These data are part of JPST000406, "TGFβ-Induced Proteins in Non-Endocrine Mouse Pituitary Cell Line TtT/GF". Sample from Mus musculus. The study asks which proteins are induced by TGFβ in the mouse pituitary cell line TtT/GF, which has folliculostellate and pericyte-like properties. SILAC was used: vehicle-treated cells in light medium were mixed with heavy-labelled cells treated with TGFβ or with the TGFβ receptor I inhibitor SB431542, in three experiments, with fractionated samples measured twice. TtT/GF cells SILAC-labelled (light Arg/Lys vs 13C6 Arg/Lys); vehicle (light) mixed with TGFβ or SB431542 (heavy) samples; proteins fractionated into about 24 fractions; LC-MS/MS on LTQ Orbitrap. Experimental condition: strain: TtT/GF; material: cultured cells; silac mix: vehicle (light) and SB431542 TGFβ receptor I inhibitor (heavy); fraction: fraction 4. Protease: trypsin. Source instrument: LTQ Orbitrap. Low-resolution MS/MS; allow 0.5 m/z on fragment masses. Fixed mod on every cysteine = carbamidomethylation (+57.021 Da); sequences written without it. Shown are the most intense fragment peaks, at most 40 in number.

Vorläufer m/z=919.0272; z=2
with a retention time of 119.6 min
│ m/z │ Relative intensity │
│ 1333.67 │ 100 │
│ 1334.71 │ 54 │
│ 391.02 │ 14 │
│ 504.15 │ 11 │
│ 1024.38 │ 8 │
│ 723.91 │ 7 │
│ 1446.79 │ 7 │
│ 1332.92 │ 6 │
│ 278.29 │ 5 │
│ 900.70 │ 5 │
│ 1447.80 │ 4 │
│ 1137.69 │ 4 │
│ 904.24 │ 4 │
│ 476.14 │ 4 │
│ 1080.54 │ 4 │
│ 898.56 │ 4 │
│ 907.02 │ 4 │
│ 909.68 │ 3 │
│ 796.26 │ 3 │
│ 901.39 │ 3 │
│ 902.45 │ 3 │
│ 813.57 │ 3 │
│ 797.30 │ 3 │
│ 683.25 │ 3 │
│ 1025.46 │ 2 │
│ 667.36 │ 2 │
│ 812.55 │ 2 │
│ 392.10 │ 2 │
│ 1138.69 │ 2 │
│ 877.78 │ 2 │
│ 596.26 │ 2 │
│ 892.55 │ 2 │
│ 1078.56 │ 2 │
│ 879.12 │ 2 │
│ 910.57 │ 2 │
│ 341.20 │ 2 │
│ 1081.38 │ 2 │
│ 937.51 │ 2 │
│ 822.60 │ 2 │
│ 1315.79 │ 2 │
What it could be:
* YNIIPVLSDILQESVK(+6)	secure
Precursor mass error: +3.2 ppm
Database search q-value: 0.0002
From protein: V-type proton ATPase subunit H (Atp6v1h, Q8BVE3)
Organism: Mus musculus
Residues whose order the peaks leave open: Y1-N2, P5-V6, Q12-K16
Fragment matches:
596.26  y5
822.60  y7
937.51  y8
1024.38  y9
1137.69  y10
1333.67  y12
667.36  y12++
1446.79  y13
723.91  y13++
278.29  b2
391.02  b3
504.15  b4
813.57  b7
900.70  b8
1315.79  y12-H2O
683.25  b6-NH3
796.26  b7-NH3
476.14  a4
392.10  b3 M+1
1025.46  y9 M+1
1138.69  y10 M+1
1334.71  y12 M+1
1447.80  y13 M+1